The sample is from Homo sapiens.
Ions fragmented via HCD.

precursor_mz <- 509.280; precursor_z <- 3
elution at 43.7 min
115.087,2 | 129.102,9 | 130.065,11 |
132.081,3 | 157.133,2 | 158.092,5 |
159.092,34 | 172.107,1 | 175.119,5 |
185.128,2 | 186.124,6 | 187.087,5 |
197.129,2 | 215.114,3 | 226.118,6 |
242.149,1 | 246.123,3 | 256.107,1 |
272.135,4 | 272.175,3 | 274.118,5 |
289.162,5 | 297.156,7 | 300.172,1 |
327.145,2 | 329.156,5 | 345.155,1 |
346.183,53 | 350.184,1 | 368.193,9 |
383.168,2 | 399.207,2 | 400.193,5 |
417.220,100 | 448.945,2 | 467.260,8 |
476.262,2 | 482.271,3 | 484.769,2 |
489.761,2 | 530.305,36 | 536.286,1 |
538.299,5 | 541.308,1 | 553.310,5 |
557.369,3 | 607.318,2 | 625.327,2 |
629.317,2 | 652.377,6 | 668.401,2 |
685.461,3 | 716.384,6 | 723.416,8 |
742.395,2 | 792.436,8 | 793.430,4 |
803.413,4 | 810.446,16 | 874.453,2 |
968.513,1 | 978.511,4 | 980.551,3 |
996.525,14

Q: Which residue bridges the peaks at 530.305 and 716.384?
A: Observed difference: 186.079. Matching residue: tryptophan (W). Residue mass: 186.079.

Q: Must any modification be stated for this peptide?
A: No.

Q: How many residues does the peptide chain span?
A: 16 amino acid residues.

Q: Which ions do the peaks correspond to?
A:
y1: 175.119
y3: 289.162
y4: 346.183
y5: 417.220
y6: 530.305
y7: 716.384
y8: 803.413
y9: 874.453
b2: 186.124
b5: 482.271
b6: 553.310
b7: 652.377
b8: 723.416
b9: 810.446
b10: 996.525
y1-NH3: 158.092
y2-NH3: 215.114
y3-NH3: 272.135
y4-NH3: 329.156
y5-NH3: 400.193
y7-NH3 2+: 350.184
b6-NH3: 536.286
b9-H2O: 792.436
b10-H2O: 978.511
b10-H2O 2+: 489.761
int(LA-CO): 157.133
int(LA): 185.128
int(PQ): 226.118
int(AAV): 242.149
int(SW-CO): 246.123
int(SW-H2O): 256.107
int(WL-CO): 272.175
int(SW): 274.118
int(PQA): 297.156
int(WL): 300.172
int(ASW-H2O): 327.145
int(ASW): 345.155
int(PQAA): 368.193
int(PQAAV): 467.260
int(PQAAVA): 538.299
W immonium: 159.092

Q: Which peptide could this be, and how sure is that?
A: GKPQAAVASWLAGGGR
Confidence: almost certain

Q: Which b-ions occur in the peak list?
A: b2, b5, b6, b7, b8, b9 and b10.

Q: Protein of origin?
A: Glucoside xylosyltransferase 1 (GXYLT1, Q4G148), residues 39 to 54.

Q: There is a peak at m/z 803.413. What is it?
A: m/z 803.413 represents y8, namely the last 8 residues (SWLAGGGR), charge 1+.